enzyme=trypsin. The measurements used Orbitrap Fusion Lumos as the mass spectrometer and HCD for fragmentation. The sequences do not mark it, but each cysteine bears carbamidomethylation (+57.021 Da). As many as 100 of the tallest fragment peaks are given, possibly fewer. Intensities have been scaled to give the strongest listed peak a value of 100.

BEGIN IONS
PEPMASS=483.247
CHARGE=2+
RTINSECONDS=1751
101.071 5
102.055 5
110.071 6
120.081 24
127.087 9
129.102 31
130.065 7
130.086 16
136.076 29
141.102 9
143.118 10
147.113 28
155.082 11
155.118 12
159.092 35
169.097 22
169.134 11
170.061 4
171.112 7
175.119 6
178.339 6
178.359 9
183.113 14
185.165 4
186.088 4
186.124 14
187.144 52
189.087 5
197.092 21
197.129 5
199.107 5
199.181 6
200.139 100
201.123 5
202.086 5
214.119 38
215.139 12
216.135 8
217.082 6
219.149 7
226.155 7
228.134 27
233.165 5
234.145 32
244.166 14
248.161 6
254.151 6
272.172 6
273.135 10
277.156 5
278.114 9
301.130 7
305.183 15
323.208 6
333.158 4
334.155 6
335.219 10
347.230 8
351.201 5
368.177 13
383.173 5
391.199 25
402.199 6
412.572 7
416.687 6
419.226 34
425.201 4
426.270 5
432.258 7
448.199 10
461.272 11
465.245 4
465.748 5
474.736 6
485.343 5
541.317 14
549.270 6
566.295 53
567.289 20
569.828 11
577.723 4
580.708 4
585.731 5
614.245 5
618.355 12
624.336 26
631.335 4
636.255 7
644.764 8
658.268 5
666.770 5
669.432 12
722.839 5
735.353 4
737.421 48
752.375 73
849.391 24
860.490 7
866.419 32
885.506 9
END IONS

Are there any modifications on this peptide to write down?
No, nothing to report.

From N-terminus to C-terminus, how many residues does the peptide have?
Residue count: 8.

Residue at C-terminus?
It is lysine (K).

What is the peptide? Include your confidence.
{"VNWFNASK": "very high, 99%"}

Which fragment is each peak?
m/z 147.113: y1
m/z 234.145: y2
m/z 305.183: y3
m/z 419.226: y4
m/z 566.295: y5
m/z 752.375: y6
m/z 866.419: y7
m/z 214.119: b2
m/z 129.102: y1-18
m/z 130.086: y1-17
m/z 216.135: y2-18
m/z 402.199: y4-17
m/z 549.270: y5-17
m/z 735.353: y6-17
m/z 368.177: y6-17^2
m/z 849.391: y7-17
m/z 425.201: y7-17^2
m/z 197.092: b2-17
m/z 383.173: b3-17
m/z 186.124: a2
m/z 474.736: precursor-17^2
m/z 333.158: FNA internal
m/z 448.199: NWF internal
m/z 120.081: imm(F)
m/z 159.092: imm(W)
Likely also present: NILYNISK (2+, m/z 482.78): b2 228.134, y3 347.230, y4 461.272, y5 624.336, y6 737.421